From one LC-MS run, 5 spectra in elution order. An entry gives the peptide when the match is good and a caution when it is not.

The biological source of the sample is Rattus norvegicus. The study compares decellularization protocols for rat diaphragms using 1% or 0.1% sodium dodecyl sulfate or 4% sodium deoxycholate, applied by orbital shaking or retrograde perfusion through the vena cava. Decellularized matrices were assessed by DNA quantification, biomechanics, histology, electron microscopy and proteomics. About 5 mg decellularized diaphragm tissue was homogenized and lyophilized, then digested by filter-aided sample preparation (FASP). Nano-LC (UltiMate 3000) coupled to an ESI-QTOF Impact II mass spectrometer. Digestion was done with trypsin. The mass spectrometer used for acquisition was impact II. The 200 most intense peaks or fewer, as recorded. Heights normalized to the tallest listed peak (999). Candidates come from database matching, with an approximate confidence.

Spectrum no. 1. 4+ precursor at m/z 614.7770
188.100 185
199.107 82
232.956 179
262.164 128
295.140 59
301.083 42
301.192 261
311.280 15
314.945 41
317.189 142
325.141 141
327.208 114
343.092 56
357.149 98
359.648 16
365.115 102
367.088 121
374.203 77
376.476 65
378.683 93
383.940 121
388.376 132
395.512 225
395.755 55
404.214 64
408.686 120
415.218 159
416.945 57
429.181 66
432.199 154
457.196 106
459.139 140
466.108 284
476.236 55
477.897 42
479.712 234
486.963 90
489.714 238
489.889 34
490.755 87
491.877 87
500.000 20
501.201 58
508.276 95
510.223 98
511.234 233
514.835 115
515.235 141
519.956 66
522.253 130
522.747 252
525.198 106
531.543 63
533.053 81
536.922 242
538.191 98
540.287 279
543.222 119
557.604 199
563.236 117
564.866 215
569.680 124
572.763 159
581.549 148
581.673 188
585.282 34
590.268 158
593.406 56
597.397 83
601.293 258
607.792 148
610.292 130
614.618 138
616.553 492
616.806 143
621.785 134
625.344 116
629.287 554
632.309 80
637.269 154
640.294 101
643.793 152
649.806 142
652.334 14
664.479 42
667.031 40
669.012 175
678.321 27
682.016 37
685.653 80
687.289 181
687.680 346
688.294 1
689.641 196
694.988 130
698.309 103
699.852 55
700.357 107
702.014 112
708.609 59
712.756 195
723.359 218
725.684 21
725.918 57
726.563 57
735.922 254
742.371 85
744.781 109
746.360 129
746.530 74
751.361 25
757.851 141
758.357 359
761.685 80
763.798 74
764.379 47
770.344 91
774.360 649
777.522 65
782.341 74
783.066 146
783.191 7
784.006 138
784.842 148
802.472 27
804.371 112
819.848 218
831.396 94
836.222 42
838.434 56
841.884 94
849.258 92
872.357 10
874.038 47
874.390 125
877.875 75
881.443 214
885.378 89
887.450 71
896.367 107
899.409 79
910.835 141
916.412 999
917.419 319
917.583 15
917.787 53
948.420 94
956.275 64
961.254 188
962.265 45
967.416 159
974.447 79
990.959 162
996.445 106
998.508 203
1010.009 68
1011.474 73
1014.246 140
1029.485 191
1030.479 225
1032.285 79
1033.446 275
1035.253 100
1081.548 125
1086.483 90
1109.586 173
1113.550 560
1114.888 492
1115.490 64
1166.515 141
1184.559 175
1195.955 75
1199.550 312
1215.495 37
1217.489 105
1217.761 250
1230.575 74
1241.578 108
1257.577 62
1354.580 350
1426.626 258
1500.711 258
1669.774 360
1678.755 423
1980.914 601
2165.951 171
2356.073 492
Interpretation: not identified

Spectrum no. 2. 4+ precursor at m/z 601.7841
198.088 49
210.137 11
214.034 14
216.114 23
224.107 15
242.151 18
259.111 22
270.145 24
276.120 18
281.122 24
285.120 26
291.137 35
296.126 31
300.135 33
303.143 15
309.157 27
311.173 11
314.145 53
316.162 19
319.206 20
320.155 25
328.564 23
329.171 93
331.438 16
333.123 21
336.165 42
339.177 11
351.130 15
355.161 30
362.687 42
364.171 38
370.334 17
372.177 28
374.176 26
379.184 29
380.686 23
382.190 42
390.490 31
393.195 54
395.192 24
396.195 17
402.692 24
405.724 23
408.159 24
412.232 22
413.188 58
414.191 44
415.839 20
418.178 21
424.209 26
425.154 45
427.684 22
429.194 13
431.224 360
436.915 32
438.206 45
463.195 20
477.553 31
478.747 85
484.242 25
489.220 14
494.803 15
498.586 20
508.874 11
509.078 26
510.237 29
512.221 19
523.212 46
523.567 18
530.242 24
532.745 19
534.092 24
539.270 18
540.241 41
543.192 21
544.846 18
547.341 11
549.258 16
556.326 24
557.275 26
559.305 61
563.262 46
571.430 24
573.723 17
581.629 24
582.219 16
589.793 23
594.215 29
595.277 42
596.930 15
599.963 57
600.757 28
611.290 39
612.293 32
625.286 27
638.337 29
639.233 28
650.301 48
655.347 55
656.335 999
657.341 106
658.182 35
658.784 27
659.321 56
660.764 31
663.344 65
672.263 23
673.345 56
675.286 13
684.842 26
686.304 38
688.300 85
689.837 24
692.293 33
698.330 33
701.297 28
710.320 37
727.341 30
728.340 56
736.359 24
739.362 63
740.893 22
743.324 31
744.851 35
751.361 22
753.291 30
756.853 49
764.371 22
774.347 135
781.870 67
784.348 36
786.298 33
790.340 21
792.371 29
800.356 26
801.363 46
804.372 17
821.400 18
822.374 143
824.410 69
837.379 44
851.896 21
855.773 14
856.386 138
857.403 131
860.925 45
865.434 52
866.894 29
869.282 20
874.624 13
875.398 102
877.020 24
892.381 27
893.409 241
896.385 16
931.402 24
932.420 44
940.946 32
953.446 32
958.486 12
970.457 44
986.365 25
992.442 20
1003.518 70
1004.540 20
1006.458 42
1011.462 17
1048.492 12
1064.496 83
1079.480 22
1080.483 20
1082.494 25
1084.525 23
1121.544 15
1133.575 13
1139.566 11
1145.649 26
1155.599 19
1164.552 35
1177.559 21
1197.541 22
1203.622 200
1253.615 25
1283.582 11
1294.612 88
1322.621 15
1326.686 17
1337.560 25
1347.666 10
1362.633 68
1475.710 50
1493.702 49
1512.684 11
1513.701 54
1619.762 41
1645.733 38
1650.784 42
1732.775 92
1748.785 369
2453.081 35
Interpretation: GPSGPQGPSGAP(+15.99)GP(+15.99)KGNSGEPGAP(+15.99)GNK [40%]; else something else [60%]
Assigned peaks:
| m/z | ion |
|---|---|
| 216.114 | y4++ |
| 224.107 | b3-H2O |
| 242.151 | internal P(+15.99)K |
| 281.122 | b4-H2O |
| 285.120 | internal P(+15.99)GN |
| 320.155 | y7-NH3++ |
| 355.161 | internal AP(+15.99)GP(+15.99) |
| 393.195 | y8++ |
| 413.188 | y9-NH3++ |
| 431.224 | y4 |
| 563.262 | b7-H2O |
| 656.335 | y7 |
| 657.341 | y7 M+1 |
| 781.870 | b18++ |
| 801.363 | b19-H2O++ |
| 804.372 | b10-H2O |
| 822.374 | b10 |
| 875.398 | b11-H2O |
| 893.409 | b11 |
| 932.420 | y21-NH3++ |
| 940.946 | y21++ |
| 1006.458 | b12 |
| 1082.494 | y12-H2O |
| 1475.710 | b17 |
| 1493.702 | y16-H2O |
| 1619.762 | b19 |
| 1748.785 | b20 |

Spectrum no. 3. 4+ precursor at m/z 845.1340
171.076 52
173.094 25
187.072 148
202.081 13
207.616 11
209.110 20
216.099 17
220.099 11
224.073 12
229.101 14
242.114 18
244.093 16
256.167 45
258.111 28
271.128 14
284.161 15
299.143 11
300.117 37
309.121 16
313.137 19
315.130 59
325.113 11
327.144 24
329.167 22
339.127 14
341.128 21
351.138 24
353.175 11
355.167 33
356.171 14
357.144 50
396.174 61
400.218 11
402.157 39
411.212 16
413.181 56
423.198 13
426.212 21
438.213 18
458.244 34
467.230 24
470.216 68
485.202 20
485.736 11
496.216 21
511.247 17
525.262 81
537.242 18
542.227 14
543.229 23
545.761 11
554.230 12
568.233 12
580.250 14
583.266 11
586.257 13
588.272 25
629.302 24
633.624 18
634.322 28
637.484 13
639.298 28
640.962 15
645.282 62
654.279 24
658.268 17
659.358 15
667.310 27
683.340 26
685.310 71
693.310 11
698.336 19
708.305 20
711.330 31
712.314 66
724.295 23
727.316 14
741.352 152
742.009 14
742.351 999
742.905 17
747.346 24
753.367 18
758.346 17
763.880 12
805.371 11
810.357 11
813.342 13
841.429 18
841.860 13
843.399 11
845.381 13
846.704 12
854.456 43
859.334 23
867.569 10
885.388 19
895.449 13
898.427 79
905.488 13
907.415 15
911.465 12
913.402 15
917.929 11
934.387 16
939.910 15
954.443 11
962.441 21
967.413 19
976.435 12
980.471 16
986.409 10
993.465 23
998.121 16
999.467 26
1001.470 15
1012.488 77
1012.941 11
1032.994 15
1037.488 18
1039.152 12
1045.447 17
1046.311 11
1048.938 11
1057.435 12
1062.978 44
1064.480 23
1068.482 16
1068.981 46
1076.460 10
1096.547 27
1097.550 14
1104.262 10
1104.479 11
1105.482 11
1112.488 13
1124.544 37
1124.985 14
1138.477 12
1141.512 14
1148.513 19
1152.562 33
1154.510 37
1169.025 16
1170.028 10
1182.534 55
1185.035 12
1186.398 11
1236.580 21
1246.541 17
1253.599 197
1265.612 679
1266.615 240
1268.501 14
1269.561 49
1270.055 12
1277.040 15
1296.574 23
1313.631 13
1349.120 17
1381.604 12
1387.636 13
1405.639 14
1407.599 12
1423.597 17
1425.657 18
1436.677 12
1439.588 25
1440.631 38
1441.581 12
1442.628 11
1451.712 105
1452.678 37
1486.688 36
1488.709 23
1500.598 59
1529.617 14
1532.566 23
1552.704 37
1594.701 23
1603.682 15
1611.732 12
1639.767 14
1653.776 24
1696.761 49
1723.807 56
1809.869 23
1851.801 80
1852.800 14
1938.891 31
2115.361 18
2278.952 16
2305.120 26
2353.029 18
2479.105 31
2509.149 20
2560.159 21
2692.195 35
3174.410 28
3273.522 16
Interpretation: GEAGSP(+15.99)GIP(+15.99)GPKGEDGKDGSP(+15.99)GEP(+15.99)GANGVP(+15.99)GNPGER [35%]; else something else [65%]
Assigned peaks:
| m/z | ion |
|---|---|
| 187.072 | b2 |
| 216.099 | internal AGS |
| 242.114 | internal P(+15.99)GA |
| 258.111 | b3 |
| 284.161 | internal P(+15.99)GI |
| 315.130 | b4 |
| 357.144 | internal GEP(+15.99)G |
| 402.157 | b5 |
| 413.181 | internal P(+15.99)GANG |
| 458.244 | y4 |
| 554.230 | b7-H2O |
| 629.302 | y6 |
| 667.310 | b8-H2O |
| 685.310 | b8 |
| 711.330 | y15-H2O++ |
| 742.351 | y7 |
| 841.429 | y8 |
| 898.427 | y9 |
| 913.402 | b20++ |
| 1012.488 | y10 |
| 1062.978 | b23++ |
| 1064.480 | y34+++ |
| 1068.482 | b35+++ |
| 1112.488 | y23-NH3++ |
| 1236.580 | y13-NH3 |
| 1253.599 | y13 |
| 1381.604 | b15 |
| 1488.709 | y31++ |
| 1552.704 | y16 |
| 1639.767 | y17 |
| 1696.761 | y18 |
| 1938.891 | b21 |
| 3174.410 | y34-NH3 |

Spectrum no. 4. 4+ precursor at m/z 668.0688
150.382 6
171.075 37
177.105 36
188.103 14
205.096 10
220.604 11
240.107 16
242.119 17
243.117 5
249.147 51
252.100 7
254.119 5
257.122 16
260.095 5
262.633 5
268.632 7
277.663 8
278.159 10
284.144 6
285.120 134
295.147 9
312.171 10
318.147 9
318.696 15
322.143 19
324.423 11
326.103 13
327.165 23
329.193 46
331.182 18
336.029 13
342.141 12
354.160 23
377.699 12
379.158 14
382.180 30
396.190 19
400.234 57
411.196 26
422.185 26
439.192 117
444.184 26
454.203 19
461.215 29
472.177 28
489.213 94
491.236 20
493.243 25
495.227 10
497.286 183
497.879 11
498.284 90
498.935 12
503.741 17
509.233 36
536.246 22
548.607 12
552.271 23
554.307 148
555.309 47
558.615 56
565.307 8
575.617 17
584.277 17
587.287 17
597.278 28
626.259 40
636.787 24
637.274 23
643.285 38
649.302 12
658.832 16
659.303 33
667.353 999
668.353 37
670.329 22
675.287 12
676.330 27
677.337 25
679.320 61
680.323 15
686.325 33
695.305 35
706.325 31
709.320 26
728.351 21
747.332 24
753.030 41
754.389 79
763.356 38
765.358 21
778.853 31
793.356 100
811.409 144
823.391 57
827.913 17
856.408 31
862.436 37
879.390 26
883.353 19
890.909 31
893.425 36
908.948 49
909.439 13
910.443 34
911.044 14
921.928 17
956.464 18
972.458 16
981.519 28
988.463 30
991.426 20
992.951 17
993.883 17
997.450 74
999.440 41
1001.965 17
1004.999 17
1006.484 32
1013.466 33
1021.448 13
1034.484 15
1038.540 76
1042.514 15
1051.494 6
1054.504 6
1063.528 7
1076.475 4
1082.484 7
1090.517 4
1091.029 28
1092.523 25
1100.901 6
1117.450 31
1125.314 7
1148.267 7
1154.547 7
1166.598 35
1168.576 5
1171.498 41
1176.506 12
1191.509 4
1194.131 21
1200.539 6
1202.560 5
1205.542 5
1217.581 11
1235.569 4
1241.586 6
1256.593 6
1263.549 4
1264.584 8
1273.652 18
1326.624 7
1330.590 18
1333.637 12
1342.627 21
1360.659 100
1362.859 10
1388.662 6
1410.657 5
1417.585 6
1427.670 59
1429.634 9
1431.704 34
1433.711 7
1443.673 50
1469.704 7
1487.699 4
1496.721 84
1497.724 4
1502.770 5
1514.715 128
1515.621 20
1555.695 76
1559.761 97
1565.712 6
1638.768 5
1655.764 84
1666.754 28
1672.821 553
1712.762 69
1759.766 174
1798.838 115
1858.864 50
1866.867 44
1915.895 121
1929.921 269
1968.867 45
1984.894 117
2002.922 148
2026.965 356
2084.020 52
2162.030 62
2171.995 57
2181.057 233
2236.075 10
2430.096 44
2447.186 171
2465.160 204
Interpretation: GFP(+15.99)GNPGPP(+15.99)GSP(+15.99)GAAGHQGAVGSP(+15.99)GPAGPR [65%]; else something else [35%]
Assigned peaks:
| m/z | ion |
|---|---|
| 177.105 | a2 |
| 205.096 | b2 |
| 249.147 | y5++ |
| 277.663 | y6++ |
| 285.120 | internal P(+15.99)GN |
| 312.171 | y3-NH3 |
| 318.147 | b3 |
| 329.193 | y3 |
| 377.699 | y8++ |
| 396.190 | internal P(+15.99)GPAG |
| 400.234 | y4 |
| 461.215 | a5 |
| 472.177 | b5-NH3 |
| 489.213 | b5 |
| 493.243 | internal P(+15.99)GPAGP |
| 497.286 | y5 |
| 536.246 | internal P(+15.99)GNPGP |
| 554.307 | y6 |
| 555.309 | y6 M+1 |
| 587.287 | y20+++ |
| 626.259 | b7-NH3 |
| 643.285 | b7 |
| 676.330 | y23+++ |
| 754.389 | y8 |
| 811.409 | y9 |
| 827.913 | y19-H2O++ |
| 908.948 | y21++ |
| 956.464 | y22-H2O++ |
| 981.519 | y11 |
| 992.951 | b23-H2O++ |
| 997.450 | b11 |
| 1001.965 | b23++ |
| 1004.999 | y23-H2O++ |
| 1038.540 | y12 |
| 1042.514 | y24++ |
| 1091.029 | y25++ |
| 1166.598 | y13 |
| 1360.659 | y15 |
| 1431.704 | y16 |
| 1502.770 | y17 |
| 1559.761 | y18 |
| 1655.764 | y19-NH3 |
| 1672.821 | y19 |
| 1759.766 | b20 |
| 1798.838 | y21-H2O |
| 1858.864 | b21 |
| 1915.895 | b22 |
| 1929.921 | y22 |
| 1984.894 | b23-H2O |
| 2002.922 | b23 |
| 2026.965 | y23 |
| 2084.020 | y24 |
| 2181.057 | y25 |
| 2447.186 | y28-H2O |
| 2465.160 | y28 |

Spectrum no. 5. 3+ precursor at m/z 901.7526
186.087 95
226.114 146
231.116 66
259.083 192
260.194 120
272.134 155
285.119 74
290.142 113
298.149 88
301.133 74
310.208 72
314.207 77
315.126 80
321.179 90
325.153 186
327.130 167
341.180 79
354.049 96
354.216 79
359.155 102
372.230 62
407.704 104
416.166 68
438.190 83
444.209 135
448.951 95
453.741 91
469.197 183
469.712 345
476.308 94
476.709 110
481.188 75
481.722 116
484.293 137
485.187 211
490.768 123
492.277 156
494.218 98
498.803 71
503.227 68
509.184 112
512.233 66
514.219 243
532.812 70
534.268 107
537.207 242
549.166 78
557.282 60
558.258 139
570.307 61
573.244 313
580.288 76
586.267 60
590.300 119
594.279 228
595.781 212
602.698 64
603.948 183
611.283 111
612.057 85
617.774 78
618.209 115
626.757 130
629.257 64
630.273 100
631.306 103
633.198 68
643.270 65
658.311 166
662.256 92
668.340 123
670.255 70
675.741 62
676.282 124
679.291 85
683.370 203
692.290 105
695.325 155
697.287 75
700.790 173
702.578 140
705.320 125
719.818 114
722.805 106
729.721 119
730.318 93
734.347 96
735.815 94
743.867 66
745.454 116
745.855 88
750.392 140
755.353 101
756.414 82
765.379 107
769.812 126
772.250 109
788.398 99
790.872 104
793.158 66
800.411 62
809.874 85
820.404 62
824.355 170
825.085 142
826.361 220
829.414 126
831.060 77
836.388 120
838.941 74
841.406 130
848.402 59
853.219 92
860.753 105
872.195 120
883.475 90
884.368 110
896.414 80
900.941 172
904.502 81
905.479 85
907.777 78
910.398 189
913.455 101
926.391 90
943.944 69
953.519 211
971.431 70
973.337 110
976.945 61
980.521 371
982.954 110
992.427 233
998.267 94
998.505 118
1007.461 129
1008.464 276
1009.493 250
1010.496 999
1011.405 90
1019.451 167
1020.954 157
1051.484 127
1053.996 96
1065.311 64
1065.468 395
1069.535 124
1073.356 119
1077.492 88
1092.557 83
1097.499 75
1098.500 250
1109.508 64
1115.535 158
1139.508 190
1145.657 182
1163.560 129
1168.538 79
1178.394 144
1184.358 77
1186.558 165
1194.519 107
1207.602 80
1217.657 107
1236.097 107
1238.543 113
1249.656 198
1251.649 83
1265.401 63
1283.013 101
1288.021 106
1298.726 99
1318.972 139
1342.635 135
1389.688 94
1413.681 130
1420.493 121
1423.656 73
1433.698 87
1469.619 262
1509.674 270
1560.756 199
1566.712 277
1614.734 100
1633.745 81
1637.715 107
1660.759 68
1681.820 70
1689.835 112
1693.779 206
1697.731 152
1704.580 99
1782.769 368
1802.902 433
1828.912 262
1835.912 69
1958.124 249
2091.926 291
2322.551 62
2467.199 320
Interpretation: GAPGDRGEP(+15.99)GPP(+15.99)GP(+15.99)AGFAGPPGADGQP(+15.99)GAK [15%]; else GAPGDRGEP(+15.99)GPP(+15.99)GP(+15.99)AGFAGPP(+15.99)GADGQPGAK [10%]; else something else [75%]
Assigned peaks (first sequence):
| m/z | ion |
|---|---|
| 534.268 | y12++ |
| 611.283 | b7 |
| 755.353 | y17-NH3++ |
| 809.874 | b18-H2O++ |
| 896.414 | y10-NH3 |
| 910.398 | b10 |
| 913.455 | y10 |
| 1007.461 | b11 |
| 1008.464 | b23++ |
| 1010.496 | y11 |
| 1342.635 | y15 |
| 1413.681 | y16 |
| 1509.674 | y17-NH3 |
| 1566.712 | y18-NH3 |
| 1693.779 | b19 |